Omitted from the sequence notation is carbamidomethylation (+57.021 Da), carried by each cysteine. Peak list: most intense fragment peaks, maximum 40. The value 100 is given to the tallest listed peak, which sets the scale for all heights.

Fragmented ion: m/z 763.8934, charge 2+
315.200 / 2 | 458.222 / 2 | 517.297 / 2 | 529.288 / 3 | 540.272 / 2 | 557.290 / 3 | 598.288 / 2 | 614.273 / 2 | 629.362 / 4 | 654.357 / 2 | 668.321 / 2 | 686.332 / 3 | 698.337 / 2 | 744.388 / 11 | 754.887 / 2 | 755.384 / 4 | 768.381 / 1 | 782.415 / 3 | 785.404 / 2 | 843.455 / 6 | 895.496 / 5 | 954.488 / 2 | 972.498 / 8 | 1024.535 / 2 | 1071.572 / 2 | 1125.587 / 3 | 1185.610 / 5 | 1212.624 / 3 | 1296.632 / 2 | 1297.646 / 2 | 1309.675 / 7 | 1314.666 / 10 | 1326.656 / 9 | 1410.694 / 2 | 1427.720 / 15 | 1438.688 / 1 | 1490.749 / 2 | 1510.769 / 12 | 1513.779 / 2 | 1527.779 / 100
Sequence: VTNSTELQHQLEK
Chance of being right: 0.99
Not ruled out: -
Modifications: none; Chemical formula: C64H107N19O24; Calculated monoisotopic mass: 1525.7736 Da; Precursor error: -0.9 ppm; Matched intensity: 22%; Taxon: Mus musculus; Order not shown by the fragments: Q10-K13
Assigned peaks: y12 1427.72, y11 1326.66, y7 895.50, precursor-17^2+ 755.38, y6 782.42, y10 1212.62, y9 1125.59, y12-17 1410.69, y5 654.36, y4 517.30, precursor-18^2+ 754.89, y8 1024.54, b6-18 614.27
Looks chimeric with: TLENVEVNGEKPAK/2 at m/z 764.41, with y3 315.20, b4 458.22, b5 557.29, y6 629.36, b6 686.33, b7 785.40

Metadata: The sample was obtained from Mus musculus. The sample: extract: BONCAT-labelled protein enrichment (DBCO beads). Cleaved with trypsin. Analysis was carried out on timsTOF Pro.